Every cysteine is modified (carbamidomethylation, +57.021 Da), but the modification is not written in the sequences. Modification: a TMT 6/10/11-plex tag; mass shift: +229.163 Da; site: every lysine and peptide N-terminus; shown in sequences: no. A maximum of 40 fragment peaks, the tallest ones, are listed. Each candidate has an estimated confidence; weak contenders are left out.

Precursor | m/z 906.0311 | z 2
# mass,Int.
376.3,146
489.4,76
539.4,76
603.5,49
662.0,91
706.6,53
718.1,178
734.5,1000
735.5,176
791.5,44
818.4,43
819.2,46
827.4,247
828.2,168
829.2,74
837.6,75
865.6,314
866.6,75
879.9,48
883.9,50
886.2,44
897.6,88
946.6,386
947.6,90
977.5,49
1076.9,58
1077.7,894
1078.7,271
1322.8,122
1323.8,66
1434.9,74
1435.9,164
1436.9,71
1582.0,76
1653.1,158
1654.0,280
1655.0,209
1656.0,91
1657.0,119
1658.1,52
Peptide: FKMPDMNIK (99%)
Mods: only the fixed ones
Calculated monoisotopic mass: 1810.0454 Da
Share of listed intensity explained: 61%
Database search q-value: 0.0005
Protein's organism: Homo sapiens
Residues whose order the peaks leave open: K2-M3, P4-M6
Ion assignments:
734.5 → y(4)+ or b(2)+
1077.7 → y(7)+ or b(5)+
946.6 → y(6)+
865.6 → b(3)+
718.1 → y(8)++
1435.9 → b(8)+
376.3 → y(1)+
1322.8 → b(7)+
662.0 → b(7)++
947.6 → y(6)+ isotope
489.4 → y(2)+
837.6 → a(3)+
866.6 → b(3)+ isotope
1434.9 → y(8)+
1436.9 → b(8)+ isotope
1323.8 → b(7)+ isotope
706.6 → a(2)+
603.5 → y(3)+

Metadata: Species: Homo sapiens. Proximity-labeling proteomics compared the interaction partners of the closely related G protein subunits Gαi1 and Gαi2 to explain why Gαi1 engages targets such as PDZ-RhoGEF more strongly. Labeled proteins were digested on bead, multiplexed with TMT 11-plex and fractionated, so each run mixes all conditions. Proteins were digested with trypsin. For these measurements the instrument was Orbitrap Fusion and fragmentation was done by CID. Fragments were measured at unit resolution, so match them within 0.5 m/z.